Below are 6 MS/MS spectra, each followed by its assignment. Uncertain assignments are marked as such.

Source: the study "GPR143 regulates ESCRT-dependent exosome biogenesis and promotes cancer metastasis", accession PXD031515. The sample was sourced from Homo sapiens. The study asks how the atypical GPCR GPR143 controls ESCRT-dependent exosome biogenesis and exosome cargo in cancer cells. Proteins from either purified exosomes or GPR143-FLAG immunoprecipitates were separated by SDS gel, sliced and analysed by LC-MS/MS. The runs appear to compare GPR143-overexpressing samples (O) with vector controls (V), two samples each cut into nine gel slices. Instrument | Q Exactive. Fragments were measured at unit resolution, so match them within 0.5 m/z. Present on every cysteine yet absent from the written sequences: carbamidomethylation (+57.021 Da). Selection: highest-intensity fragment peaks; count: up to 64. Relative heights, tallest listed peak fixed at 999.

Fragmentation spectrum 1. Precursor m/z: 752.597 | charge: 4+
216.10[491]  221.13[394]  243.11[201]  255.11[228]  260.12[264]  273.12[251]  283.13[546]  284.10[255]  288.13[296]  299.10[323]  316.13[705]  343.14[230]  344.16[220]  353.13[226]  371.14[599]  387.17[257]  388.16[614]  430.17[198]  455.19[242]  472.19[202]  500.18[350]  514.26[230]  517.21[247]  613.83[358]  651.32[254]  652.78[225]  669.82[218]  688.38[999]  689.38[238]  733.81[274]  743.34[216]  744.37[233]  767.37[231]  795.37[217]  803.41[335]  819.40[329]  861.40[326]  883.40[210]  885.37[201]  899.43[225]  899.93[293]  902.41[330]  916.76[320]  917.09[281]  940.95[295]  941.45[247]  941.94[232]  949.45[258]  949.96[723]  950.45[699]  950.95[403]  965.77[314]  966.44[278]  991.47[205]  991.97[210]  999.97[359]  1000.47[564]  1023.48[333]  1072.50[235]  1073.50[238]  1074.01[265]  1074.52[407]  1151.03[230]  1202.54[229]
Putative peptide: unknown

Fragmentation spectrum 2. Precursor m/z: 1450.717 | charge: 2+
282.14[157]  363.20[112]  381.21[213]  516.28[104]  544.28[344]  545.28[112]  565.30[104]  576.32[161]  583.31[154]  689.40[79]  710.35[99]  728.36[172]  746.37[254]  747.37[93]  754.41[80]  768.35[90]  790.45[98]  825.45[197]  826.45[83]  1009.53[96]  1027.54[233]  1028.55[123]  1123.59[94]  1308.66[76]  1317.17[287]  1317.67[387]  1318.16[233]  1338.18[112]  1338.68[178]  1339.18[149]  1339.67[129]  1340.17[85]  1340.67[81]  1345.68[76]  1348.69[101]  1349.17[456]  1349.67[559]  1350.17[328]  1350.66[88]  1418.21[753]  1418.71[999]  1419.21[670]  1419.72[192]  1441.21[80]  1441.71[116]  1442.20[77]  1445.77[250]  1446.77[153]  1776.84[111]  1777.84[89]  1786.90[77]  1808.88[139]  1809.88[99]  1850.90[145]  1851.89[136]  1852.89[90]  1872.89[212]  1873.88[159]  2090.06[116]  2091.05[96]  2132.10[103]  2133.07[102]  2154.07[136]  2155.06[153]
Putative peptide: not identified

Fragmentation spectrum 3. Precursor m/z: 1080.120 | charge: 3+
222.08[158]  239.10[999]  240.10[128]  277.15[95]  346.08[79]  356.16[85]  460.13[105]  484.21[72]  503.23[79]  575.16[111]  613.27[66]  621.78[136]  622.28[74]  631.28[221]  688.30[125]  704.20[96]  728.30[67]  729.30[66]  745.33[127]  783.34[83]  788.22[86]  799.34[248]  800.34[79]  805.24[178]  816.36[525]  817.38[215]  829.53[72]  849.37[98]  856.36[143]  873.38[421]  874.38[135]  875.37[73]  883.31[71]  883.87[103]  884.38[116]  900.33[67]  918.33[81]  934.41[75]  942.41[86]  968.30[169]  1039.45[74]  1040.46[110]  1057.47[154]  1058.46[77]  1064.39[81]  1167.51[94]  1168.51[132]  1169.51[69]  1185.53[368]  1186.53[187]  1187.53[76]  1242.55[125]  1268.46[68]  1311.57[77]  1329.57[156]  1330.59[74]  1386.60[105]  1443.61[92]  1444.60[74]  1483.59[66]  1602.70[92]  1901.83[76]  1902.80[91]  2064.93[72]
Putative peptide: GT[+79.9663]NLDM[+15.9949]QKEEKPMM[+15.9949]LGQNDIDES[+79.9663]GLPR 0.50 or GT[+79.9663]NLDM[+15.9949]QKEEKPM[+15.9949]MLGQNDIDES[+79.9663]GLPR 0.20 or MRDGRGMGGHGY[+79.9663]GGAGDASSGFHGGHFVHMR 0.05
Peak annotations, taking the likeliest candidate:
222.08[158] [y4^2 or b2-NH3]  239.10[999] [b2]  240.10[128] [none]  277.15[95] [none]  346.08[79] [none]  356.16[85] [none]  460.13[105] [none]  484.21[72] [none]  503.23[79] [none]  575.16[111] [none]  613.27[66] [y11-H3PO4^2]  621.78[136] [b10^2]  622.28[74] [none]  631.28[221] [none]  688.30[125] [none]  704.20[96] [none]  728.30[67] [b6]  729.30[66] [none]  745.33[127] [none]  783.34[83] [none]  788.22[86] [none]  799.34[248] [none]  800.34[79] [none]  805.24[178] [none]  816.36[525] [none]  817.38[215] [none]  829.53[72] [none]  849.37[98] [none]  856.36[143] [b7]  873.38[421] [b14^2]  874.38[135] [none]  875.37[73] [none]  883.31[71] [none]  883.87[103] [none]  884.38[116] [none]  900.33[67] [none]  918.33[81] [none]  934.41[75] [none]  942.41[86] [none]  968.30[169] [none]  1039.45[74] [none]  1040.46[110] [none]  1057.47[154] [none]  1058.46[77] [none]  1064.39[81] [y9-NH3]  1167.51[94] [none]  1168.51[132] [none]  1169.51[69] [none]  1185.53[368] [none]  1186.53[187] [none]  1187.53[76] [none]  1242.55[125] [b10]  1268.46[68] [none]  1311.57[77] [none]  1329.57[156] [y22^2]  1330.59[74] [none]  1386.60[105] [none]  1443.61[92] [y24^2]  1444.60[74] [none]  1483.59[66] [b26-H3PO4^2]  1602.70[92] [none]  1901.83[76] [none]  1902.80[91] [none]  2064.93[72] [none]

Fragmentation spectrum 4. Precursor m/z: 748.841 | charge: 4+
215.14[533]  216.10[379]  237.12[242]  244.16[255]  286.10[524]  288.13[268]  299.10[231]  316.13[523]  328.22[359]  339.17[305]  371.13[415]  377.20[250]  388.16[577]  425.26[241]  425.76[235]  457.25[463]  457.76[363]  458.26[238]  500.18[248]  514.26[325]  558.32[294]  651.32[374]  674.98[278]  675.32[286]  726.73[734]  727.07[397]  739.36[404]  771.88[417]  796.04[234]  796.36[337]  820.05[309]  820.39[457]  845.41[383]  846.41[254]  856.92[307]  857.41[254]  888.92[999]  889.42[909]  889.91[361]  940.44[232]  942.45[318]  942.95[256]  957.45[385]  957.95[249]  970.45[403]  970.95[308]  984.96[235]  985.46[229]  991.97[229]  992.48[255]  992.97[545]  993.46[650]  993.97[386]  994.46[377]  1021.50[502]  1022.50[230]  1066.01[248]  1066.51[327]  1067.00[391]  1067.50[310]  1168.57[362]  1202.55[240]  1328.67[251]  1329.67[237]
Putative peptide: none found

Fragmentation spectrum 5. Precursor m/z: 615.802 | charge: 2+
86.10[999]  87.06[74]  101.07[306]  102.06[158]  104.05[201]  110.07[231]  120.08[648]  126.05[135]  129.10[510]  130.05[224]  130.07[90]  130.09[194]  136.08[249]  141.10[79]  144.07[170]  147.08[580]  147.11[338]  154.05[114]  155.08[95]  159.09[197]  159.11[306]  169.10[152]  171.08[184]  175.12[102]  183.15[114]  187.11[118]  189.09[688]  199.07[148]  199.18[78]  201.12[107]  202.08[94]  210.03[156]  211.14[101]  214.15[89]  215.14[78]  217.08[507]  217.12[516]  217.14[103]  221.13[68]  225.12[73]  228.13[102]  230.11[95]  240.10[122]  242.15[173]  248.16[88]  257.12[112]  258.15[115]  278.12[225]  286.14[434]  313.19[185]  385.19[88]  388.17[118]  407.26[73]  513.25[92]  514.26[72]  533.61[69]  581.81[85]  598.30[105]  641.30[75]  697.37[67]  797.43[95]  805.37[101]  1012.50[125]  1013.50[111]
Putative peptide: unassigned

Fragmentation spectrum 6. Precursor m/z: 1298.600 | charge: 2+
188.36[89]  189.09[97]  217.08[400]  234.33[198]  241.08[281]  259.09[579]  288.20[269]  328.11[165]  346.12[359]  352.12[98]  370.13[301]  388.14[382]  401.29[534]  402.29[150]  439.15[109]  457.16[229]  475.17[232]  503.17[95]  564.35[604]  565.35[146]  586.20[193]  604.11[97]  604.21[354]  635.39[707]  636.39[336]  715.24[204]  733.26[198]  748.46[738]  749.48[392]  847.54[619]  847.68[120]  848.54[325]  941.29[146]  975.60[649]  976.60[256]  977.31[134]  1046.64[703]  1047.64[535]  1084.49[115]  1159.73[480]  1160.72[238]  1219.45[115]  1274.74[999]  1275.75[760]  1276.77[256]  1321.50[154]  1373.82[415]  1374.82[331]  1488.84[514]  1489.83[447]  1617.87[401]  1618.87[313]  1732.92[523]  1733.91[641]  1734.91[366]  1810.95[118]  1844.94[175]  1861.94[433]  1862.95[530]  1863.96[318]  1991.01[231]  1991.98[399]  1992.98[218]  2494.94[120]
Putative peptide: unassigned